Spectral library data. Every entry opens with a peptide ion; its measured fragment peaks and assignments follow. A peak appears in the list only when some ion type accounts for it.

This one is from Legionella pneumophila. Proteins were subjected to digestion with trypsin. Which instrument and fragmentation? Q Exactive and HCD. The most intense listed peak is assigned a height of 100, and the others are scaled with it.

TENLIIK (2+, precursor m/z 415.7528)
102.06 7 imm(E)
129.10 31 y1-H2O
130.09 25 y1-NH3
147.11 49 y1
203.10 100 a2
213.09 8 b2-H2O
231.10 45 b2
242.19 5 y2-H2O
260.20 50 y2
327.13 5 b3-H2O
339.17 7 internal ENL-H2O
341.22 45 internal NLI
345.14 12 b3
357.18 14 internal ENL
373.28 18 y3
430.23 5 a4
458.22 10 b4
470.26 8 internal ENLI
486.37 12 y4
583.38 10 y5-NH3
600.41 70 y5
711.44 7 y6-H2O
729.45 36 y6
Confidence: 99%

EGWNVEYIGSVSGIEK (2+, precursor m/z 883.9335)
129.10 24 y1-H2O
136.08 34 imm(Y)
147.11 16 y1
159.09 79 imm(W)
201.12 24 internal VE-CO
214.12 13 internal NV
229.12 16 internal VE
244.11 55 internal GW
258.14 20 y2-H2O
276.16 19 y2
301.13 29 internal WN
343.16 15 internal NVE
355.14 20 b3-H2O
373.15 32 b3
446.26 18 y4
469.18 21 b4-H2O
470.17 17 b4-NH3
487.19 20 b4
533.29 36 y5
568.25 35 b5-H2O
569.24 12 b5-NH3
586.26 14 b5
776.42 100 y8
889.50 35 y9
1052.56 44 y10
1163.60 18 y11-H2O
1181.61 84 y11
1280.67 17 y12
1394.72 12 y13
Confidence: 99%